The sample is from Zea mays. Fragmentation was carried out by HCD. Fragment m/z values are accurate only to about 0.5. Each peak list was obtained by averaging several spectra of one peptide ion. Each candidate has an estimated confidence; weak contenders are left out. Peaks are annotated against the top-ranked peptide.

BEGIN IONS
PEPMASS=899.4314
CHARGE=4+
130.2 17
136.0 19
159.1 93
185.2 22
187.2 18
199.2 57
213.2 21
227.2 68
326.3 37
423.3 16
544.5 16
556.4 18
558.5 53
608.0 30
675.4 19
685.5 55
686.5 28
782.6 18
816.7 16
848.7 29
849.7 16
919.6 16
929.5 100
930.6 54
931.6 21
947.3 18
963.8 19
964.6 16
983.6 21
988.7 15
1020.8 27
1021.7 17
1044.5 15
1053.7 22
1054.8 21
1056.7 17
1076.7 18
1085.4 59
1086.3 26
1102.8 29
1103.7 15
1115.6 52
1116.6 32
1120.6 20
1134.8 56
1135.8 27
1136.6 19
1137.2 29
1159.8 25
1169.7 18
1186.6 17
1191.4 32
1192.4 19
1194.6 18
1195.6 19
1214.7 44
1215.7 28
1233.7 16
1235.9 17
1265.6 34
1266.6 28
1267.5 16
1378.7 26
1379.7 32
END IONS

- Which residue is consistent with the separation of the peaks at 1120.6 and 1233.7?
  The residue mass of leucine or isoleucine (L/I) is 113.1, which matches the gap of 113.1.

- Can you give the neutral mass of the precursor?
  (m/z − 1.00728) × 4 = 3593.696 Da.

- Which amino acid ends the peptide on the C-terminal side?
  Lysine, written K.

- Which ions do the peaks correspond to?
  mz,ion
130.2,y1-NH3
136.0,Imm-Y
159.1,Imm-W
556.4,b5
558.5,b9++
608.0,b10++
685.5,b6
686.5,b6 isotope
782.6,b7
848.7,y13++
929.5,b8
930.6,b8 isotope
983.6,y7
1020.8,y16++
1085.4,y17++
1115.6,b9
1116.6,b9 isotope
1120.6,y8
1134.8,y18++
1186.6,a10
1191.4,y19++
1214.7,b10
1215.7,b10 isotope
1233.7,y9

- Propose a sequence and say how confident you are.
  VHGYVEPFWVIVEDNDGEYILHHEYFM[Oxidation]LK
Match probability: 99%
Lower-ranked matches: none in contention

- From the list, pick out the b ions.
  b5, b6, b7, b8, b9 and b10.

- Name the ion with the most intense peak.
  The ion b8 gives the peak at m/z 929.5; it corresponds to the first 8 residues (VHGYVEPF), charge 1+.

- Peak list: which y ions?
  y7, y8, y9, y13, y16, y17, y18 and y19.